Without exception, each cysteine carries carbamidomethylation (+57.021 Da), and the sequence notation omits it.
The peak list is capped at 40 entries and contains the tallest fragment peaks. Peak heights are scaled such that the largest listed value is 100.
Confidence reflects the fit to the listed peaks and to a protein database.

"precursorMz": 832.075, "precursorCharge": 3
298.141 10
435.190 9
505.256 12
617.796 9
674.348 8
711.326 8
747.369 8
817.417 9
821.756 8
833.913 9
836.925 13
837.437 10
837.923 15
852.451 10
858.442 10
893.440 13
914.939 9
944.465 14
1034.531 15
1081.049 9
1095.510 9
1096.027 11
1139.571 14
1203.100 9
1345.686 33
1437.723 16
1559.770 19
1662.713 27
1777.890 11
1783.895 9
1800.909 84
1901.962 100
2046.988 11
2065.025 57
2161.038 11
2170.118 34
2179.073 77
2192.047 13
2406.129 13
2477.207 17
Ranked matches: {"TDVNYTQLVDLHARYAECGLR": "99%"}
PTMs: only the fixed ones
Molecular formula: C107H168N32O35S
Monoisotopic mass: 2493.2071 Da
Bonds covered: 10 of 20
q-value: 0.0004
Protein match: Phospholipid hydroperoxide glutathione peroxidase GPX4 (Gpx4, O70325)
Organism: Mus musculus
Precursor neutral mass: 2493.203 Da
Peak annotations: 505.256 y4 | 1345.686 y11 | 1559.770 y13 | 836.925 y14^2 | 1800.909 y15 | 1901.962 y16 | 2065.025 y17 | 2179.073 y18 | 1139.571 y19^2 | 1034.531 b9 | 1783.895 y15-17 | 2046.988 y17-18 | 2161.038 y18-18 | 1081.049 y18-18^2 | 298.141 b3-18 | 1095.510 b19-17^2

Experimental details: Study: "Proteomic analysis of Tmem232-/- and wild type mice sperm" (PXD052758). Origin (species): Mus musculus. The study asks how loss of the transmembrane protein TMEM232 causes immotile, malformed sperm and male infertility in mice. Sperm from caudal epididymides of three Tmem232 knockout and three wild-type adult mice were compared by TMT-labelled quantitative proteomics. Sample details: material: sperm from caudal epididymis; time: 8 weeks old; multiplexed genotypes: Tmem232 knockout and wild type. Digestion of the proteins employed trypsin. For these measurements the instrument was timsTOF Pro. Note that fragments of known charge are reported as if singly charged.